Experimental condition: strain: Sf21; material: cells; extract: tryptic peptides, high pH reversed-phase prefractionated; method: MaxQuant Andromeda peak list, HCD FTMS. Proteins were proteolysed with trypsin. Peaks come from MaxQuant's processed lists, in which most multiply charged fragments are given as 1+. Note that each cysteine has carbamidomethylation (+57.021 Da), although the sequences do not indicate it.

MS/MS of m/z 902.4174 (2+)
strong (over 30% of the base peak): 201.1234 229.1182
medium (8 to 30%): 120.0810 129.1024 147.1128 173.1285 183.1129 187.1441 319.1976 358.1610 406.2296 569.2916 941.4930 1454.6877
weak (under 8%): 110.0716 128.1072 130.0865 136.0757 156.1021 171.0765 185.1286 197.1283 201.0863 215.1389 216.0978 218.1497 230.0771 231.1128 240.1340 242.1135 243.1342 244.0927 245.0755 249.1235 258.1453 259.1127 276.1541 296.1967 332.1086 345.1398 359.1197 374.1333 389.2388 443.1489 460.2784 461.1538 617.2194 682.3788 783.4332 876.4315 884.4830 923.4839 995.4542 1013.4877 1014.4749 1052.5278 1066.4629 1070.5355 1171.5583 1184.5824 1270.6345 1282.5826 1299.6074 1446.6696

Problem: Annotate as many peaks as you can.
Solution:
147.1128 y1 +K
218.1497 y2 +A
319.1976 y3 +T
406.2296 y4 +S
569.2916 y5 +Y
682.3788 y6 +L
941.4930 y9 +GTT
1070.5355 y10 +E
1184.5824 y11 +N
1299.6074 y12 +D
1446.6696 y13 +F
229.1182 b2 +DI
358.1610 b3 +E
129.1024 y1-H2O
130.0865 y1-NH3
923.4839 y9-H2O
1052.5278 y10-H2O
1282.5826 y12-NH3
201.1234 a2
187.1441 internal-TL-CO
197.1283 internal-TL-H2O
215.1389 internal-TL
216.0978 internal-NE-CO
230.0771 internal-DN
243.1342 internal-IE
244.0927 internal-NE
359.1197 internal-DNE
120.0810 imm F
136.0757 imm Y

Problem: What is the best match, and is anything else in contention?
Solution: DIEFDNEGTTLYSTAK
Reliability: 99%